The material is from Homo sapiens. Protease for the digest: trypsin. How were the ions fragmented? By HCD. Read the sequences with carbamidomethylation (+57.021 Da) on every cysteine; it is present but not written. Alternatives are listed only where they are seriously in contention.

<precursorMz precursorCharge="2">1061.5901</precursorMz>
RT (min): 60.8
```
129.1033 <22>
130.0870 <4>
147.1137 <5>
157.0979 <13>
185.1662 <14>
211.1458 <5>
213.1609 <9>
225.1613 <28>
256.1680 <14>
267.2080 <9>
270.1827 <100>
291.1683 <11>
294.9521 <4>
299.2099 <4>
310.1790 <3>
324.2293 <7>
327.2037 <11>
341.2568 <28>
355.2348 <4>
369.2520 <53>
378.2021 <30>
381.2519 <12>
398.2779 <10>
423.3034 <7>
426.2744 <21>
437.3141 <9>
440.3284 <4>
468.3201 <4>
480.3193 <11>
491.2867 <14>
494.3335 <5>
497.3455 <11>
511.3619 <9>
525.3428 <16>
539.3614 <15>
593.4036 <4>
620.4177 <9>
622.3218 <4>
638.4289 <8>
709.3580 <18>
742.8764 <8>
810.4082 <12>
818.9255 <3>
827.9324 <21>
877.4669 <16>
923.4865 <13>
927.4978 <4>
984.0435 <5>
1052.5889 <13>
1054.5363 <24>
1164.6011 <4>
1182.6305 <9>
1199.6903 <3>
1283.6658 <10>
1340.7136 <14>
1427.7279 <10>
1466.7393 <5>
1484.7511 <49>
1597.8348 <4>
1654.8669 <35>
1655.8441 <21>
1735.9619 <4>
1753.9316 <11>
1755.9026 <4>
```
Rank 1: GVLVVGIGSGTKMLTSMLSGSK 99%
Precursor error: +5.6 ppm; Bonds covered: 19 of 21; Source protein: Pseudouridylate synthase TRUB1 (TRUB1, Q8WWH5); Position in protein: 126-147; Residues whose order the peaks leave open: G1-V2, G20-S21
Peak assignments: 270.1827 b3; 369.2520 b4; 1484.7511 y15; 1654.8669 y17; 378.2021 y4; 341.2568 a4; 1054.5363 y10; 129.1033 a2; 827.9324 y17^2+; 709.3580 y7; 525.3428 b6; 877.4669 y18^2+; 256.1680 internal-VVG; 185.1662 internal-VL-CO; 1340.7136 y13; 491.2867 y5; 1052.5889 precursor-H2O^2+; 923.4865 y9; 157.0979 b2; 810.4082 y8; 1753.9316 y18; 327.2037 internal-VGIG; 497.3455 a6; 291.1683 y3; 1283.6658 y12; 1427.7279 y14; 1182.6305 y11; 213.1609 internal-VL; 620.4177 b7-H2O; 742.8764 y15^2+; 638.4289 b7; 147.1137 y1; 1466.7393 y15-H2O; 130.0870 y1-NH3; 468.3201 b5; 440.3284 a5; 1597.8348 y16; 622.3218 y6; 1199.6903 b13; 818.9255 y17-H2O^2+